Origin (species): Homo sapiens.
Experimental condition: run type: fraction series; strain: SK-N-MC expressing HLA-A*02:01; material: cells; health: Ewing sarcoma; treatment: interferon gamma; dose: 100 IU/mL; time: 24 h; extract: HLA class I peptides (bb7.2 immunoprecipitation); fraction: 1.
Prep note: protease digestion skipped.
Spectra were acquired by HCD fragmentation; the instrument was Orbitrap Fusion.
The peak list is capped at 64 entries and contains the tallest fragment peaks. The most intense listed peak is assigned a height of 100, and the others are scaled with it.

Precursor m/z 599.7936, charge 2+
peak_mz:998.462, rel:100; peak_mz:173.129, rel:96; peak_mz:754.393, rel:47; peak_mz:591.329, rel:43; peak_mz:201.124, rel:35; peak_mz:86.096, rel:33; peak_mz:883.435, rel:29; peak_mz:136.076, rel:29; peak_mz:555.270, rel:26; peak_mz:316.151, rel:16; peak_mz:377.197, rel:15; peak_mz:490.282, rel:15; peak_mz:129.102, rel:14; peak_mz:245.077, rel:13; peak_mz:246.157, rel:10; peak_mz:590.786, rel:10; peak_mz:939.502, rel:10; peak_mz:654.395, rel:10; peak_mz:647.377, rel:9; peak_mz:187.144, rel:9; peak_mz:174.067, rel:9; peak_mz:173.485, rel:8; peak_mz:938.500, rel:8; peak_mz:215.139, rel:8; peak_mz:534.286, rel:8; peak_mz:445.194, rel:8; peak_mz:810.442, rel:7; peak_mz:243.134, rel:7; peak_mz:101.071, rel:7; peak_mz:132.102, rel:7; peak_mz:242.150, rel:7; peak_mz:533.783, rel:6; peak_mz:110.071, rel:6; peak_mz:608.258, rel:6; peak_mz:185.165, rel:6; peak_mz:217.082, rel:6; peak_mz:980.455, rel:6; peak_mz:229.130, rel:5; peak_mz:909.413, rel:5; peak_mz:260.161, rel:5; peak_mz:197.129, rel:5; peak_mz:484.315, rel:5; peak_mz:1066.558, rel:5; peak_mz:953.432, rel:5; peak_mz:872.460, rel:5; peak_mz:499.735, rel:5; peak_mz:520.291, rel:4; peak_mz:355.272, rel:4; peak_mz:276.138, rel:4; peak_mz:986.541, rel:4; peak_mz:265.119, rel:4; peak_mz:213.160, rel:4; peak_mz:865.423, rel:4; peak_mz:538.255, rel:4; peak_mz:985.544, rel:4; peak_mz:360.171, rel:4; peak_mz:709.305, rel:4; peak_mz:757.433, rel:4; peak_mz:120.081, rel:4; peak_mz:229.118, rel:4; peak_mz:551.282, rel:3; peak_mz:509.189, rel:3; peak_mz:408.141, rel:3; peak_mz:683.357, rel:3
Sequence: SLDEYTLMRA [confident]
Modifications: none | Share of listed intensity explained: 75% | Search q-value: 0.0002 | Protein: Insulin receptor substrate 2 (IRS2, Q9Y4H2) | Residues: 594-603 | Organism: Homo sapiens | Precursor neutral mass: 1197.573 Da | Residues whose order the peaks leave open: S1-L2
Annotation:
  998.462 y8
  173.129 a2
  754.393 y6
  591.329 y5
  201.124 b2
  86.096 Imm-L/I
  883.435 y7
  136.076 Imm-Y
  555.270 b9²⁺
  316.151 b3
  377.197 y3
  490.282 y4
  245.077 internal DE
  246.157 y2
  590.786 p-H2O²⁺
  187.144 internal TL-CO
  215.139 internal TL
  445.194 b4
  608.258 b5
  217.082 internal DE-CO
  980.455 y8-H2O
  229.130 y2-NH3
  197.129 internal TL-H2O
  953.432 b8
  499.735 y8²⁺
  265.119 internal YT
  865.423 y7-H2O
  360.171 y3-NH3
  709.305 b6
  229.118 internal LD
  509.189 internal DEYT
  408.141 internal DEY
Apparently also in the isolation window: KLIEYYQQL/2 at m/z 599.33, with y1 132.102, y2 260.161, b3 355.272, b4 484.315, y4 551.282, b5 647.377, b6 810.442, b7 938.500, b8 1066.558